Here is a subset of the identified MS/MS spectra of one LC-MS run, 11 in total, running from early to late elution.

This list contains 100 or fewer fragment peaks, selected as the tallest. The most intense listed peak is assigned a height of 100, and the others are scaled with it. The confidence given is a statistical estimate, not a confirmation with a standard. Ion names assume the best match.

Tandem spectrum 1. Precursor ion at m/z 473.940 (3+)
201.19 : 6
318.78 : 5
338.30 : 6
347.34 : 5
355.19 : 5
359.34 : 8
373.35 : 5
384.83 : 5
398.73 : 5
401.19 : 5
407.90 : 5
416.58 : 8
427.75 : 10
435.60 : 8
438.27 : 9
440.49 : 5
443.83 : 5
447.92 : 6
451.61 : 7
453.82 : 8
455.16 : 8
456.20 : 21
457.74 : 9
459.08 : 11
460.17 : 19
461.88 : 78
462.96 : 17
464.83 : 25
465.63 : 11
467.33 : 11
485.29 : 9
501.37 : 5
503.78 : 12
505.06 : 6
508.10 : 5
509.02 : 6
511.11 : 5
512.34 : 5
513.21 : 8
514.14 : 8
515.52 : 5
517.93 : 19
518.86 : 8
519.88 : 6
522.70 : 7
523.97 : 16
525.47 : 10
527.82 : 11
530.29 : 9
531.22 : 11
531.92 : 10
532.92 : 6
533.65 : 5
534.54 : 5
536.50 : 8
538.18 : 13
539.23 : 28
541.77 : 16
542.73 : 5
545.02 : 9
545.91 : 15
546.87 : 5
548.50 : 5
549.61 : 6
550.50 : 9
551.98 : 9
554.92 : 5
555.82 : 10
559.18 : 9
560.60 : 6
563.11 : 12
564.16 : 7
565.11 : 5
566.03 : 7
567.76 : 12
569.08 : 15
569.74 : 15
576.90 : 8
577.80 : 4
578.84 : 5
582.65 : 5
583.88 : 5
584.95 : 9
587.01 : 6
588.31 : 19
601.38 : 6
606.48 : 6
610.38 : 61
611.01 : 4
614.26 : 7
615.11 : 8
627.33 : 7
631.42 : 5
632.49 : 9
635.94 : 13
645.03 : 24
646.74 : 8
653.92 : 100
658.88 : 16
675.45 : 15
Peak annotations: {"460.17": "y4", "588.31": "y5 +Q", "675.45": "y6 +S", "610.38": "y11^2", "653.92": "y12^2 +S", "201.19": "b2 +IS"}
Proposed peptide: ISTKSDLSQLTVK
Estimated probability: 99%
Alternatives: none
Modified residues: none
Calculated mass: 1418.7981 Da
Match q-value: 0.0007

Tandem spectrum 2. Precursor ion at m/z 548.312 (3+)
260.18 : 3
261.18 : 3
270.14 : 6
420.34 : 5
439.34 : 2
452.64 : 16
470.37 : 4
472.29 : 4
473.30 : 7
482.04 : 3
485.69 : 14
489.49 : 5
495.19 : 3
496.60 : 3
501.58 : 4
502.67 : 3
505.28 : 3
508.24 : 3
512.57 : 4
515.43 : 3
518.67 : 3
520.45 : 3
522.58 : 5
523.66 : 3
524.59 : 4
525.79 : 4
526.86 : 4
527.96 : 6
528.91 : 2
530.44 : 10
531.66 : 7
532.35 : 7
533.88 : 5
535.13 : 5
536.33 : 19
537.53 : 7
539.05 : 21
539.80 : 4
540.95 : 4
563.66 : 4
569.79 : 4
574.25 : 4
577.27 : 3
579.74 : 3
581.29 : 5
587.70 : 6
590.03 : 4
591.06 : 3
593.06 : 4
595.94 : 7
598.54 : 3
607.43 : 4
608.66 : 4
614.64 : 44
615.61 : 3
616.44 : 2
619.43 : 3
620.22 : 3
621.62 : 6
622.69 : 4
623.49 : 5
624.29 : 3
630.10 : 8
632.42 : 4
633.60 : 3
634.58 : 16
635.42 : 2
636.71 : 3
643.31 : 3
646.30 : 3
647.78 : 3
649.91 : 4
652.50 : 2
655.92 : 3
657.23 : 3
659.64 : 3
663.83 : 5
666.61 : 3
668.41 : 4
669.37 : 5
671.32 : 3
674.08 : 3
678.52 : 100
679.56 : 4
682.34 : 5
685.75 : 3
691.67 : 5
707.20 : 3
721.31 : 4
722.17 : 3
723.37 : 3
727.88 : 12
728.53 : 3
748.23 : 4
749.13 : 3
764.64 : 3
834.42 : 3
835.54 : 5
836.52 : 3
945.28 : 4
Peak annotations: {"581.29": "y5", "630.10": "y11^2", "678.52": "y12^2 +P", "452.64": "y12^3", "727.88": "y13^2 +V", "485.69": "y13^3"}
Proposed peptide: STVPHEIAVKYLASK
Estimated probability: 99%
Alternatives: none
Modified residues: none
Calculated mass: 1641.9090 Da
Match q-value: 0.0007

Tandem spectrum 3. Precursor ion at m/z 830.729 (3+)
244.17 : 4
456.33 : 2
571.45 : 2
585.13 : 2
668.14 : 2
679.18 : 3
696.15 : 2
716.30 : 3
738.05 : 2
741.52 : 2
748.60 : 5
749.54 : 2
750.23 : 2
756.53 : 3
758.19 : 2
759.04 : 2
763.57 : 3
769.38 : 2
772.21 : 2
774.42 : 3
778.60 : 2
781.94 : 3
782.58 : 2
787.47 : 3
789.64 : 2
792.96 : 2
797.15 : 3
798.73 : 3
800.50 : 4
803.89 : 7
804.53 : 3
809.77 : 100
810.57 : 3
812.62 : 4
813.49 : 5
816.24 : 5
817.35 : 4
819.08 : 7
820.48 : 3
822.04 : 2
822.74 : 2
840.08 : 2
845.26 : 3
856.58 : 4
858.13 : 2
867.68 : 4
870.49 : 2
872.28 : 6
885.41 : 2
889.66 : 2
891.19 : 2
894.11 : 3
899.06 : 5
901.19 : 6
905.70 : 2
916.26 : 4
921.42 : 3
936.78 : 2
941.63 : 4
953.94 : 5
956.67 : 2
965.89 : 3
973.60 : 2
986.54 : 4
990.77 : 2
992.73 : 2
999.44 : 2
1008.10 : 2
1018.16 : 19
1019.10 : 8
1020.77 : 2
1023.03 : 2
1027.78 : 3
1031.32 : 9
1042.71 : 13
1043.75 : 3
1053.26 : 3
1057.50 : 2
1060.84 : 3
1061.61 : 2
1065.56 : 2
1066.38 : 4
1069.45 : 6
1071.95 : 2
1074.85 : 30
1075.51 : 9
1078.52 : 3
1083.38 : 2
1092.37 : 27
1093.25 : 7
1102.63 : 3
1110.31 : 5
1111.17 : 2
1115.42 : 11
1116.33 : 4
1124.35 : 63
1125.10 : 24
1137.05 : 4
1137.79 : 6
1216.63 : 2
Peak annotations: {"244.17": "y2 +PK", "456.33": "y4 +IV", "885.41": "y7 +HYE", "999.44": "y8 +N", "1042.71": "y17^2", "1069.45": "b10", "1216.63": "b11 +M(+15.99)", "1018.16": "b17^2", "1074.85": "b18^2 +I", "1124.35": "b19^2 +V", "1115.42": "b19-H2O^2 or b19-NH3^2"}
Proposed peptide: SMTSGRGTYQM(+15.99)QFNHYEIVPK
Estimated probability: 98%
Alternatives: none
Modified residues: oxidation on M11
Calculated mass: 2489.1468 Da
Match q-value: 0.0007

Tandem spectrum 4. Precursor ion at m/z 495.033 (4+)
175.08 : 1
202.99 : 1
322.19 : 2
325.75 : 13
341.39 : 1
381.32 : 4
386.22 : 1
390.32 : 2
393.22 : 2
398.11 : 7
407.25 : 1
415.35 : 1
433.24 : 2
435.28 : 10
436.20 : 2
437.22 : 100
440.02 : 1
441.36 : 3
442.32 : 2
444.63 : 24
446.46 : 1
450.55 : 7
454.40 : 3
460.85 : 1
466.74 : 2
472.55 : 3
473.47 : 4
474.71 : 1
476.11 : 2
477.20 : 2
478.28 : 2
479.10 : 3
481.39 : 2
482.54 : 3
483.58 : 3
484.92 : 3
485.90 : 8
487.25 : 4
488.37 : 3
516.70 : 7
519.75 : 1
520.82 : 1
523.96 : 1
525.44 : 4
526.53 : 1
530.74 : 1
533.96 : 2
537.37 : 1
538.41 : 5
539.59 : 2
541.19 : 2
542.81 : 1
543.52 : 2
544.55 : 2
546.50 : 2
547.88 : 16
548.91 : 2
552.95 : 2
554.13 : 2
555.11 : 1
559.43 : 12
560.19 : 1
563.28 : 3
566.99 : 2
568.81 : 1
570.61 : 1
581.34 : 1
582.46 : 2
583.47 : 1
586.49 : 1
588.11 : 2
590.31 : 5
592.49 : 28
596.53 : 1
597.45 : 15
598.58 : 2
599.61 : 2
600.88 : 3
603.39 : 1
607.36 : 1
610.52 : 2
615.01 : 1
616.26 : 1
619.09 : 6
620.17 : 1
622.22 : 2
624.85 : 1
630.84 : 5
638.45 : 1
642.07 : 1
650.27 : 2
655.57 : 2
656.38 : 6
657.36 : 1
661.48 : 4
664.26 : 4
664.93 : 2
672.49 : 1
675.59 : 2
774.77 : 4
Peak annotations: {"322.19": "y2 +FR", "435.28": "y3 +L", "563.28": "y4 +K", "650.27": "y5 +S", "325.75": "y5^2", "547.88": "y9^2", "597.45": "y10^2 +V", "661.48": "y11^2 +K", "559.43": "y14^3 +KLI", "592.49": "y15^3 +V", "656.38": "b6", "437.22": "b12-H2O^3", "436.20": "y3 M+1", "657.36": "b6 M+1"}
Proposed peptide: SDVKLIKVDAEESKLFR
Estimated probability: 99%
Alternatives: none
Modified residues: none
Calculated mass: 1976.0942 Da
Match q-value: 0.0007

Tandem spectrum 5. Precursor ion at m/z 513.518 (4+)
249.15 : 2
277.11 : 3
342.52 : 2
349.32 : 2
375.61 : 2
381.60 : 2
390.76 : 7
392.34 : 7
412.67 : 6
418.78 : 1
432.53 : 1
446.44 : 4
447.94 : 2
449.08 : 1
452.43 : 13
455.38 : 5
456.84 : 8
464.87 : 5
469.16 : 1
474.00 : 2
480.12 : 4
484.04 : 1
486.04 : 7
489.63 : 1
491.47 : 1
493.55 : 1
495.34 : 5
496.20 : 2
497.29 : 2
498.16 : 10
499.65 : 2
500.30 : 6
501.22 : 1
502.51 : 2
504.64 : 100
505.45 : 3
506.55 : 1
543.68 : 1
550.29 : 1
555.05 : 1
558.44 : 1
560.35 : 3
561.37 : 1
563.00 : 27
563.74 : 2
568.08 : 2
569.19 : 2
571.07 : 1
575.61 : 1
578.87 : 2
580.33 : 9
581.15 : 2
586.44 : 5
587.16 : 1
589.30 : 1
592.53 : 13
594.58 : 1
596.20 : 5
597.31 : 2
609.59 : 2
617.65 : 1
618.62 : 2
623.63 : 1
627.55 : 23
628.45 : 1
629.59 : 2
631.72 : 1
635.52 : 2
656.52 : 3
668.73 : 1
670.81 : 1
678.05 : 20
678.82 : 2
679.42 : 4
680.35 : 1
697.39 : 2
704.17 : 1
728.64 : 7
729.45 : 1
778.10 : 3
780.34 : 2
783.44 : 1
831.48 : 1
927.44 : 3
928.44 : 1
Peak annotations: {"456.84": "y8^2", "563.00": "y10^2 +VL", "627.55": "y11^2 +E", "678.05": "y12^2 +T", "452.43": "y12^3", "728.64": "y13^2 +T", "778.10": "y14^2 +V", "592.53": "y16^3 +GY", "277.11": "b2 +FE", "497.29": "b4 +GY", "596.20": "b5 +V", "697.39": "b6 +T", "927.44": "b8 +TE", "504.64": "b9-H2O^2 or y9-H2O^2", "597.31": "b5 M+1", "928.44": "b8 M+1"}
Proposed peptide: FEGYVTTEVLEGHLKNSK
Estimated probability: 99%
Alternatives: none
Modified residues: none
Calculated mass: 2050.0371 Da
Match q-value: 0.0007

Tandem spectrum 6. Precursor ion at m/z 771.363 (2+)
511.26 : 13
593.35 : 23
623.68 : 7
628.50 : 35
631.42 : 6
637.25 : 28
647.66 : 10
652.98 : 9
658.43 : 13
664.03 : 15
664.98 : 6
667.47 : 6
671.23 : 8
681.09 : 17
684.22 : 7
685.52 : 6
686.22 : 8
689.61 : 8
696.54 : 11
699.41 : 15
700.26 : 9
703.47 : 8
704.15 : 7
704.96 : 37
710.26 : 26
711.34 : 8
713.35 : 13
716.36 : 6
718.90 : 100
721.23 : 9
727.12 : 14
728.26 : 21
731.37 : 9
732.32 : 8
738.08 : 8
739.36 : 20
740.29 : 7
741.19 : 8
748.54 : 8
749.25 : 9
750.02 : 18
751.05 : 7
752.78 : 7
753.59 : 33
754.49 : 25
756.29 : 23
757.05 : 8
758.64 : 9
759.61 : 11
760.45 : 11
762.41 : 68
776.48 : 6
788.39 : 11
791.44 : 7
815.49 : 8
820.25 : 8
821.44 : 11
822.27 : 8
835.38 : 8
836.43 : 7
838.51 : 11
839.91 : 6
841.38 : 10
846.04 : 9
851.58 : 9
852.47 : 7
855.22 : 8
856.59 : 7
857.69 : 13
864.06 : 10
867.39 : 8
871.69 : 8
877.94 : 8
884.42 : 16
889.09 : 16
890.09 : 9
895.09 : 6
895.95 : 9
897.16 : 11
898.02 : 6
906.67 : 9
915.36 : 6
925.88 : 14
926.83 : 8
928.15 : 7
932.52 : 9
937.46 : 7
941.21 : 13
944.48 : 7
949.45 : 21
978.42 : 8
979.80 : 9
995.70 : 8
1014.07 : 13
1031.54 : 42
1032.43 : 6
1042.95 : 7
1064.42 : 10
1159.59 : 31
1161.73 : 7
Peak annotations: {"511.26": "y4", "658.43": "y5 +F", "821.44": "y6 +Y", "949.45": "y7 +Q", "1064.42": "y8 +D", "593.35": "b5", "884.42": "b7 +QY", "1031.54": "b8 +F", "1159.59": "b9 +K", "718.90": "b11^2 +NY", "867.39": "b7-NH3", "762.41": "prec-H2O^2", "1032.43": "b8 M+1"}
Proposed peptide: KAFMDQYFKNYS
Estimated probability: 99%
Alternatives: none
Modified residues: none
Calculated mass: 1540.7021 Da
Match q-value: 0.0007

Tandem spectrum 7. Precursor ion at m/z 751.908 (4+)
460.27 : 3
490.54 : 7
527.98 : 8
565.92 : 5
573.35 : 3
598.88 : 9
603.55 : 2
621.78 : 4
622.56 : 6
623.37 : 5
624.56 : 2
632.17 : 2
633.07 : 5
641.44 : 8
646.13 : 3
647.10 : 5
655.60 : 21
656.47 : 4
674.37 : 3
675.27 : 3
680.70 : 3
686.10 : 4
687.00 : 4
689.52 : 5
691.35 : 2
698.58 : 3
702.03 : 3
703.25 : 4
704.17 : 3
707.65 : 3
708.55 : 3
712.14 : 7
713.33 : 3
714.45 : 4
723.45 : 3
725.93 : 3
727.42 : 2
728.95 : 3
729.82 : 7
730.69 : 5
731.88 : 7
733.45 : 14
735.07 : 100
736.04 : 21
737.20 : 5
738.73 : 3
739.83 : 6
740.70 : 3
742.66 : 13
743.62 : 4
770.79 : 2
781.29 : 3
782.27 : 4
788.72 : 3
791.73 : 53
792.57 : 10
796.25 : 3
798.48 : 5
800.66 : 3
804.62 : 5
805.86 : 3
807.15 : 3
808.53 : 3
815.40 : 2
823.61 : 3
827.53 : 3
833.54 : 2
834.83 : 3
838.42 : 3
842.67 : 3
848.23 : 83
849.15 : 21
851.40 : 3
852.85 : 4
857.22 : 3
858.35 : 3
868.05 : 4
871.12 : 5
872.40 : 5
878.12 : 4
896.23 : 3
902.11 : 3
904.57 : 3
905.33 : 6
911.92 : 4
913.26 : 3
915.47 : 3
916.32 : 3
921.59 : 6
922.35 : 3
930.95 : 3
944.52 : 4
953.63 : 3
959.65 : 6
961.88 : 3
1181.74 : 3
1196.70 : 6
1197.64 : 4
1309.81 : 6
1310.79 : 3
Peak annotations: {"735.07": "y12^2", "791.73": "y13^2 +L", "848.23": "y14^2 +I", "460.27": "b4", "838.42": "b7 +YQS", "1196.70": "b10 +DEN", "598.88": "b10^2", "655.60": "b11^2 +I", "733.45": "b6-H2O", "1197.64": "b10 M+1"}
Proposed peptide: KLFAYQSDENIILPEDPEKELKQTR
Estimated probability: 90%
Alternatives: none
Modified residues: none
Calculated mass: 3003.5553 Da
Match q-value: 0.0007

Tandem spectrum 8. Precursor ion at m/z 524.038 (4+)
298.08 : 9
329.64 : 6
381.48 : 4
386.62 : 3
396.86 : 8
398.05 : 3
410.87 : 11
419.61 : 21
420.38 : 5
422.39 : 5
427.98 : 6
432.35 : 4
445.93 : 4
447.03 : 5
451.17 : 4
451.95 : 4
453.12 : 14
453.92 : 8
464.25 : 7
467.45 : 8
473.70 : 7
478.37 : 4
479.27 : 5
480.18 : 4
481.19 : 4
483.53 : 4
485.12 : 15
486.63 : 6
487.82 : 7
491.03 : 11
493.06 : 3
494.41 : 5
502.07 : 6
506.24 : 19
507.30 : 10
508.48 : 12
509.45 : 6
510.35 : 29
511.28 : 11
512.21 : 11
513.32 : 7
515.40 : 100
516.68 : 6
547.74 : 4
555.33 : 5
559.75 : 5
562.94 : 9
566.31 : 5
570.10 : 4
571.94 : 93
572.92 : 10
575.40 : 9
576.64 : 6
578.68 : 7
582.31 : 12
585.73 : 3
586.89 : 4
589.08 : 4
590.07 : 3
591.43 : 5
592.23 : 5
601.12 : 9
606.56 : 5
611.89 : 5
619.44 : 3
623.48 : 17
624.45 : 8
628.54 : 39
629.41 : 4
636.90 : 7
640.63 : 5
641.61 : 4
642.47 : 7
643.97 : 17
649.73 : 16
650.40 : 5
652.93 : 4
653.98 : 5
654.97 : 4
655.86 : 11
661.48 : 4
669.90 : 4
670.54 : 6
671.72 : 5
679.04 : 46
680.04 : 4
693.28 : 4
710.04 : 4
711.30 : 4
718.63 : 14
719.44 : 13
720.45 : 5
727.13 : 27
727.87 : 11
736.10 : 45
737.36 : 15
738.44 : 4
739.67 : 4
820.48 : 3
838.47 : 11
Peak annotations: {"432.35": "y3 +REK", "515.40": "y8^2", "571.94": "y9^2 +L", "628.54": "y10^2 +L", "679.04": "y11^2 +T", "453.12": "y11^3", "736.10": "y12^2 +N", "510.35": "b4", "623.48": "b5 +I", "737.36": "b6 +N", "838.47": "b7 +T", "718.63": "b12^2", "467.45": "b8-H2O^2", "419.61": "y10^3 or b7^2", "511.28": "b4 M+1", "624.45": "b5 M+1", "738.44": "b6 M+1"}
Proposed peptide: (-17.03)-QREIINTLLKENPEREK
Estimated probability: 99%
Alternatives: none
Modified residues: cyclisation to pyroglutamate on the N-terminus
Calculated mass: 2092.1277 Da
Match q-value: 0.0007

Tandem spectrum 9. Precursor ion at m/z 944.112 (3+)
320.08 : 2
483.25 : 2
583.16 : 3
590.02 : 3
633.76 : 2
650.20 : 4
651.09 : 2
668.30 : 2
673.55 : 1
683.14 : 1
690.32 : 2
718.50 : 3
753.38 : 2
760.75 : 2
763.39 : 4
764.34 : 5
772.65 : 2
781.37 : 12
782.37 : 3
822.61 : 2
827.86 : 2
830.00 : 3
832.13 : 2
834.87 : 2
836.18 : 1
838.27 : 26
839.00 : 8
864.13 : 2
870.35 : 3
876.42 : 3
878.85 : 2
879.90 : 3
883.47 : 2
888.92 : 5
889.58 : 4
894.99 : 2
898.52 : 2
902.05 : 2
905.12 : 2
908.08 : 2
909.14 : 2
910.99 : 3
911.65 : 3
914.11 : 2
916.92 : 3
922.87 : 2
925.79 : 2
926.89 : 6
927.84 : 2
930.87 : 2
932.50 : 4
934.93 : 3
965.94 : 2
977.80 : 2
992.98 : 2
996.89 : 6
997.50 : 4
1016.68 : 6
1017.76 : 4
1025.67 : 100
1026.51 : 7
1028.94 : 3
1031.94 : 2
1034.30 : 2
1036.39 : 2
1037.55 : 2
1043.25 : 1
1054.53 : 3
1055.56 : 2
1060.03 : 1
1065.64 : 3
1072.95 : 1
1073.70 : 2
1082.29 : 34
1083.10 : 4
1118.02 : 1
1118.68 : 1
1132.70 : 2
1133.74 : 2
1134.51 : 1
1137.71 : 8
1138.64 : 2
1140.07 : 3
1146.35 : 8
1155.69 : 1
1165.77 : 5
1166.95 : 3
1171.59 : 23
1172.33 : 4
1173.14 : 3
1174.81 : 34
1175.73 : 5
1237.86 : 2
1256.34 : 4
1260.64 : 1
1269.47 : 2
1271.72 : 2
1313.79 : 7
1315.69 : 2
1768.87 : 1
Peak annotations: {"583.16": "y5", "888.92": "y16^2", "1025.67": "y19^2 +GDT", "1082.29": "y20^2 +I", "1146.35": "y21^2 +Q", "1174.81": "y22^2 +G", "1256.34": "y23^2 +Y", "1313.79": "y24^2 +D", "668.30": "b6", "781.37": "b7 +I", "1054.53": "b10 +GDT", "650.20": "b6-H2O", "838.27": "b8 or y7", "782.37": "b7 M+1", "1055.56": "b10 M+1"}
Proposed peptide: GFDYGQIGDTTPQASNPQDRVGMTFK
Estimated probability: 99%
Alternatives: none
Modified residues: none
Calculated mass: 2829.3028 Da
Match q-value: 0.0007

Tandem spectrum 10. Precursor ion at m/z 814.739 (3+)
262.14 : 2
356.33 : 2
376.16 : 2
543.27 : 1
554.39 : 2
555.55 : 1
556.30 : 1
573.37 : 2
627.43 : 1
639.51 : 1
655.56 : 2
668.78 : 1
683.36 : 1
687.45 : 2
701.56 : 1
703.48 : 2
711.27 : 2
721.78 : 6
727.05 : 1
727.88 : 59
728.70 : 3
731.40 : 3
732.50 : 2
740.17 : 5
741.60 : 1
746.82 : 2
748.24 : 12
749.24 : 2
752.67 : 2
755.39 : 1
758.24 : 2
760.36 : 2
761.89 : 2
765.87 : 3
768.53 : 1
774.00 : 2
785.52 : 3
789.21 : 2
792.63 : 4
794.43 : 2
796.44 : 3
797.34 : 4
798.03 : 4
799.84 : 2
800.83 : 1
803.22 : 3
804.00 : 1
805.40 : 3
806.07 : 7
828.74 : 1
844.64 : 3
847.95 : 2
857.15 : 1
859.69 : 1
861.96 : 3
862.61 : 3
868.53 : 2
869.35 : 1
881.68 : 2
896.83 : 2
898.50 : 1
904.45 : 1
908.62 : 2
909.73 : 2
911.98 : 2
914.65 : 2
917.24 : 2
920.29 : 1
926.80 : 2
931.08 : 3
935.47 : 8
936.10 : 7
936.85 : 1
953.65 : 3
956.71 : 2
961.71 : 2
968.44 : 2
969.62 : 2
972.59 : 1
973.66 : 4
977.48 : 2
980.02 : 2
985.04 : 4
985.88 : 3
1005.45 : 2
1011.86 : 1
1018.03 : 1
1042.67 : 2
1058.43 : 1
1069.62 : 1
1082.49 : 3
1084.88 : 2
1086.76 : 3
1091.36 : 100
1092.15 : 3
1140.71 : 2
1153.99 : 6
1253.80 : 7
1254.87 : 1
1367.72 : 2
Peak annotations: {"748.24": "y13^2", "935.47": "y16^2 +FLD", "985.04": "y17^2 +V", "1042.67": "y18^2 +D", "1091.36": "y19^2 +P", "727.88": "y19^3", "262.14": "b2 +FN"}
Proposed peptide: FNPDVFLDGTINYQDQGKDKK
Estimated probability: 99%
Alternatives: none
Modified residues: none
Calculated mass: 2441.1863 Da
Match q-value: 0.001

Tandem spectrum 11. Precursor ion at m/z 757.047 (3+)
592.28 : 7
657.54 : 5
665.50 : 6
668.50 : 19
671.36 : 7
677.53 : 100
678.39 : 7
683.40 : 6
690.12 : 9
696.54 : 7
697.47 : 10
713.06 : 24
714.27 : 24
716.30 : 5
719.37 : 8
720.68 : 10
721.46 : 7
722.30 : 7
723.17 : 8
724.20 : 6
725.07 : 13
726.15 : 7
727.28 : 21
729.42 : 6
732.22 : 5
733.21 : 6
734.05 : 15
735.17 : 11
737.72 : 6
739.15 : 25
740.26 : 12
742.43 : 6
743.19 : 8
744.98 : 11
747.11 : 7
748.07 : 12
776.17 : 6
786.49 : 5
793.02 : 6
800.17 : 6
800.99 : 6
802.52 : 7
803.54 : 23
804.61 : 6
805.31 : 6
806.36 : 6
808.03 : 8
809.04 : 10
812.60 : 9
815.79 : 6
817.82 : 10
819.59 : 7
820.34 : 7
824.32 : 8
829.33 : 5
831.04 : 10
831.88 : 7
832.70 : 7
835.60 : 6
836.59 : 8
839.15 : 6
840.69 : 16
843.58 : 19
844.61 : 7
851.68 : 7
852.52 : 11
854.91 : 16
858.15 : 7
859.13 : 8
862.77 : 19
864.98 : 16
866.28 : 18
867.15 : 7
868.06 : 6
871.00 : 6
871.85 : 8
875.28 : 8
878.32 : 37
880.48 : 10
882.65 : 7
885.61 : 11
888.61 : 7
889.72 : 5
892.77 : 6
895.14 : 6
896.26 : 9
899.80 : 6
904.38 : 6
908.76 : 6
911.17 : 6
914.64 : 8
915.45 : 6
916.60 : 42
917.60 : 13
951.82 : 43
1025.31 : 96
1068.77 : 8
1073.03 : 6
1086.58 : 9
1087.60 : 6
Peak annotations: {"671.36": "y5", "843.58": "y7 +GD", "914.64": "y8 +A", "1086.58": "y10 +GD", "677.53": "y13^2 +PGI", "803.54": "b7", "916.60": "b8 +I", "714.27": "b14^2", "878.32": "b17^2 +GDR", "951.82": "b18^2 +F", "1025.31": "b19^2 +F", "804.61": "b7 M+1", "844.61": "y7 M+1", "915.45": "y8 M+1", "917.60": "b8 M+1", "1087.60": "y10 M+1"}
Proposed peptide: LNNKGYIIPGIGDAGDRFFSD
Estimated probability: 99%
Alternatives: none
Modified residues: none
Calculated mass: 2268.1175 Da
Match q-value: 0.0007

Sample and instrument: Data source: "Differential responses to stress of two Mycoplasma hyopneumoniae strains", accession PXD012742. The study's record names Mesomycoplasma hyopneumoniae J and Mesomycoplasma hyopneumoniae 7448. Experimental condition: strain: 7448; treatment: control (no stress). Proteolysis: trypsin. These are CID spectra acquired on LTQ Orbitrap Elite. Expect fragment mass errors of up to 0.5 m/z.